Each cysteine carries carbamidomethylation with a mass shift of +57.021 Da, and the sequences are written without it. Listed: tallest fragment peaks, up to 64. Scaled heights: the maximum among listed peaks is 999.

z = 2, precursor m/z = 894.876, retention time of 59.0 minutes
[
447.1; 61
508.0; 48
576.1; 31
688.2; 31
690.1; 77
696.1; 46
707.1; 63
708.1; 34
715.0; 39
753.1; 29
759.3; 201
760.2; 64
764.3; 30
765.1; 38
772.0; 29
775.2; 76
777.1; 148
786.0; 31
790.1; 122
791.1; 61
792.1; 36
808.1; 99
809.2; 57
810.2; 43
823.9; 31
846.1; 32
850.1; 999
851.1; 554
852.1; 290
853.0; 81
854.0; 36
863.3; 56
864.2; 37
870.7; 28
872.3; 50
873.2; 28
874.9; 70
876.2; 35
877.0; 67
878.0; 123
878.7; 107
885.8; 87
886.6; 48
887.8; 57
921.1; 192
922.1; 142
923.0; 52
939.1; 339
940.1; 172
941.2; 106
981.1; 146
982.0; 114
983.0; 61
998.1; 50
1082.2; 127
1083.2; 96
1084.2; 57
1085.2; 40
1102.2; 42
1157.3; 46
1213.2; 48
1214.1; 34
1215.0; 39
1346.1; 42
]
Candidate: LFEDAMTMPGGMGEM[Oxidation]R (0.70); alternatively LFEDAMTMPGGM[Oxidation]GEMR (0.30)
Ion assignments (top candidate): 508.0 -> y4, 576.1 -> b5, 696.1 -> y6, 707.1 -> b6, 708.1 -> b6 isotope, 753.1 -> y7, 790.1 -> b7-H2O, 808.1 -> b7, 809.2 -> b7 isotope, 850.1 -> y8, 851.1 -> y8 isotope, 885.8 -> p-H2O++, 921.1 -> b8-H2O, 922.1 -> b8-H2O isotope, 939.1 -> b8, 940.1 -> b8 isotope, 981.1 -> y9, 982.0 -> y9 isotope, 1082.2 -> y10, 1083.2 -> y10 isotope, 1213.2 -> y11, 1214.1 -> y11 isotope

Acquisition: The digest was prepared with trypsin. For these spectra the fragmentation method was CID. MS2 resolution: low (0.5 m/z tolerance).